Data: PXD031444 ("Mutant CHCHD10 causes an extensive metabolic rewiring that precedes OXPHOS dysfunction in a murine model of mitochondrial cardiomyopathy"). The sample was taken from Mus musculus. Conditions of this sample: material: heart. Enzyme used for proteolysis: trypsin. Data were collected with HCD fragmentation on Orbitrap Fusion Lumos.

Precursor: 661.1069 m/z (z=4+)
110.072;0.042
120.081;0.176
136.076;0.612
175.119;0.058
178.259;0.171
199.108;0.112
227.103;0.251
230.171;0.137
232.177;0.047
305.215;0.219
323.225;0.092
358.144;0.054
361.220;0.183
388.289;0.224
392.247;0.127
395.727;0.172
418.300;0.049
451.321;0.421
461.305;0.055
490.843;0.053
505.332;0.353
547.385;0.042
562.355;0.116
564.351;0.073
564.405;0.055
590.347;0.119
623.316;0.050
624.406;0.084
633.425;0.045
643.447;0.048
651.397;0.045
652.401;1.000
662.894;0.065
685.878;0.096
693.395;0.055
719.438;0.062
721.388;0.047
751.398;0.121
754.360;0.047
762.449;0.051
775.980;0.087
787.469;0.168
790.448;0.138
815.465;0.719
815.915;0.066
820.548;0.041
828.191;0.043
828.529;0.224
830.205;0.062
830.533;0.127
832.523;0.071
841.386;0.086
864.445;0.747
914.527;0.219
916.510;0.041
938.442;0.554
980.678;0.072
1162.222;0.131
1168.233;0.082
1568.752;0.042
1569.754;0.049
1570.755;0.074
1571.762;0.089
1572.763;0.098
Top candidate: [TMTpro]-SIFYVPEMK[TMTpro]PSMFDVSR (near certain)
Calculated monoisotopic mass: 2640.3941 Da; Error: +1.7 ppm; Bonds covered: 14 of 16; Protein match: Heat shock protein 75 kDa, mitochondrial (Trap1, Q9CQN1); Species: Mus musculus
Peak labels:
ion	m/z
immonium F	120.08
immonium Y	136.08
y1	175.12
PE-CO internal	199.11
PE internal	227.10
tag ion	305.22
PEM internal	358.14
y3	361.22
b1	392.25
b2	505.33
MK[TMTpro] internal	564.35
y5	623.32
a3	624.41
b3	652.40
y9(2+)	685.88
EMK[TMTpro] internal	693.40
y10(2+)	751.40
y6	754.36
a4	787.47
PEMK[TMTpro] internal	790.45
b4	815.47
y11(2+)	815.92
y7	841.39
y12(2+)	864.45
b5	914.53
y8	938.44